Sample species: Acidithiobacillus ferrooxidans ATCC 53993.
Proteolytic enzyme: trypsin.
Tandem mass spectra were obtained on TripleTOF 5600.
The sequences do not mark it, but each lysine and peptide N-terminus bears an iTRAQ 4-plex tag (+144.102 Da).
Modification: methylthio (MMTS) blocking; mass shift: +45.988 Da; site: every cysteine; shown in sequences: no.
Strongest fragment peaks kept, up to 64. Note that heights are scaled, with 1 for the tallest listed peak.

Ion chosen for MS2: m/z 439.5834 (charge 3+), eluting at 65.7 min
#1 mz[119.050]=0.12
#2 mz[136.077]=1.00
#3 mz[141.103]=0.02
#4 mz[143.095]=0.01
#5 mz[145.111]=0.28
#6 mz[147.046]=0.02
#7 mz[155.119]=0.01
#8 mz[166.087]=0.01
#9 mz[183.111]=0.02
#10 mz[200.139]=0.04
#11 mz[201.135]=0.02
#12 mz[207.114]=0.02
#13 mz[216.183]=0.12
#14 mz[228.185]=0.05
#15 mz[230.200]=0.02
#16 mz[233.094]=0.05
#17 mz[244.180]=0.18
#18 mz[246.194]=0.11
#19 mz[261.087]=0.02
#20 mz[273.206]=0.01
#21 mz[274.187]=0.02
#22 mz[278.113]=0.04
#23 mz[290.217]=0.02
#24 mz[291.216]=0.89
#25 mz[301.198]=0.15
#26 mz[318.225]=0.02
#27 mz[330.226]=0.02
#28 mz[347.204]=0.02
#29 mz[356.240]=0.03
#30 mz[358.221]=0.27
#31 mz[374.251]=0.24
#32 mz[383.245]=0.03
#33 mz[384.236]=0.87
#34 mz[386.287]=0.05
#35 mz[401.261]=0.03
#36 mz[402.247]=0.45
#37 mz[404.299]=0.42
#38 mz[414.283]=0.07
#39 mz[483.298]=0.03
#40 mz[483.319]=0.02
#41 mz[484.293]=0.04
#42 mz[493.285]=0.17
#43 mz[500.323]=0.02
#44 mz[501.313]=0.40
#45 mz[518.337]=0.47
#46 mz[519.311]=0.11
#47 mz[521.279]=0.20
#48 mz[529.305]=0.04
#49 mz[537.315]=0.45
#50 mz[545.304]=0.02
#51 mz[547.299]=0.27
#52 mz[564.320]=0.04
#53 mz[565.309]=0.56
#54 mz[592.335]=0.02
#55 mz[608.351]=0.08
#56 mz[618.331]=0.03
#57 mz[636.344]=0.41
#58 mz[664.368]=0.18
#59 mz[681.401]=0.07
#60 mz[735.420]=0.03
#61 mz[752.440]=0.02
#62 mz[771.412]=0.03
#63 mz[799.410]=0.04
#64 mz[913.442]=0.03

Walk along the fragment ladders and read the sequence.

The precursor's neutral mass is 1315.728 Da, given m/z 439.5834 and charge 3+.

The y-ion series, read from the C-terminus, with a start of 19.018 (water plus a proton):
y1 291.216: +272.198 = K(+144.10)
y2 404.299: +113.083 = L/I
y3 518.337: +114.038 = N
y4 681.401: +163.064 = Y
y5 752.440: +71.039 = A
Going from the last y ion to the whole peptide (MH+): 564.30 = an unresolved gap

b ladder (N-terminus first), start = proton (1.007):
b1 244.180: +243.173 = V with the terminal +144.10
b2 301.198: +57.018 = G
b3 402.247: +101.049 = T
b4 565.309: +163.062 = Y
b5 636.344: +71.035 = A
b6 799.410: +163.066 = Y
b7 913.442: +114.032 = N
From the final b ion to the whole peptide (MH+ minus water): 385.28 = a gap (could be K(+144.10) + L/I, in either order)

Record: peptide VGTYAYNLK, matched; mass 1315.738 Da, calculated. The steps do not tell L from I, so the letters chosen there are not shown by the ladders.

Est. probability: 99%
Ions assigned: 291.22: y1; 404.30: y2; 518.34: y3; 681.40: y4; 752.44: y5; 244.18: b1; 301.20: b2; 402.25: b3; 565.31: b4; 636.34: b5; 799.41: b6; 913.44: b7; 274.19: y1-17; 386.29: y2-18; 501.31: y3-17; 664.37: y4-17; 735.42: y5-17; 384.24: b3-18; 547.30: b4-18; 618.33: b5-18; 216.18: a1; 273.21: a2; 374.25: a3; 537.32: a4; 608.35: a5; 771.41: a6; 278.11: internal YN; 136.08: immonium Y; 145.11: whole tag